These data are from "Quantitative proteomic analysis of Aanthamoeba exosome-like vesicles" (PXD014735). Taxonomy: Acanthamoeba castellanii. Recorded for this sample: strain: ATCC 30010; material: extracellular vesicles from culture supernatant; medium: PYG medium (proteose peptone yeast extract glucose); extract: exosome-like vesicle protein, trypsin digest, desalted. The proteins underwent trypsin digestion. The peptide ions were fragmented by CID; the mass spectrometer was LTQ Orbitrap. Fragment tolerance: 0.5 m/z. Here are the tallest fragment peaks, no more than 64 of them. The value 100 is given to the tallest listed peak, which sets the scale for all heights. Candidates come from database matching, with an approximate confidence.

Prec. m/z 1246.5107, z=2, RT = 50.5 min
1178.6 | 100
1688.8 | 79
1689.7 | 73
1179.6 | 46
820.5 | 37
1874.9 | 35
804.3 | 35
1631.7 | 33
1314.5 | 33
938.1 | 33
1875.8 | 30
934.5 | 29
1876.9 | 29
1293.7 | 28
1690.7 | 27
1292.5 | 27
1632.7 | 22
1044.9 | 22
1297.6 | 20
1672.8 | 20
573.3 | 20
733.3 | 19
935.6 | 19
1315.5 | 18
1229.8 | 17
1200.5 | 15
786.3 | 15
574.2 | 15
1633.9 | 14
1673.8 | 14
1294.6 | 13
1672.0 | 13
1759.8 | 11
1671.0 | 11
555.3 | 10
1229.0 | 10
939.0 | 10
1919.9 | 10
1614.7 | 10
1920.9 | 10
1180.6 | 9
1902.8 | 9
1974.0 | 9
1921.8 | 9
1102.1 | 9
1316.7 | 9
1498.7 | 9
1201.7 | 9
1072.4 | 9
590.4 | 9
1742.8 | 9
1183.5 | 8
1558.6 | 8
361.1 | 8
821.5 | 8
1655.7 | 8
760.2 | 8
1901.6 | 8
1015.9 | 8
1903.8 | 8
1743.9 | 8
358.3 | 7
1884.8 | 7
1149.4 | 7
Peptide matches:
- C(+57.02)EDGGVWGPNQNPFNSC(+57.02)PDWR (0.99)
Chemical formula: C106H146N32O35S2; Monoisotopic mass: 2491.0070 Da; Share of listed intensity explained: 78%; Backbone bonds with an ion: 15 of 20; Observed mass: 2491.007 Da; Stretches of unproven order: C1-E2, P9-N10, P13-F14, P18-D19, W20-R21
Peak labels: 361.1 -> y2, 555.3 -> y4-H2O, 573.3 -> y4, 590.4 -> a6, 733.3 -> y5, 786.3 -> b7-H2O, 804.3 -> b7, 820.5 -> y6, 821.5 -> y6+i, 934.5 -> y7, 935.6 -> y7+i, 938.1 -> y15(2+), 1015.9 -> y17(2+), 1044.9 -> y18(2+), 1072.4 -> b10, 1102.1 -> y19(2+), 1178.6 -> y9, 1179.6 -> y9+i, 1183.5 -> b11-NH3, 1200.5 -> b11, 1201.7 -> b11+i, 1292.5 -> y10, 1297.6 -> b12-NH3, 1314.5 -> b12, 1315.5 -> b12+i, 1558.6 -> b14, 1614.7 -> y13-NH3, 1631.7 -> y13, 1632.7 -> y13+i, 1655.7 -> b15-NH3, 1672.8 -> b15, 1673.8 -> b15+i, 1688.8 -> y14, 1689.7 -> y14+i, 1742.8 -> b16-NH3, 1743.9 -> b16-NH3+i, 1759.8 -> b16, 1874.9 -> y15, 1875.8 -> y15+i, 1901.6 -> b17-H2O, 1919.9 -> b17, 1920.9 -> b17+i, 1974.0 -> y16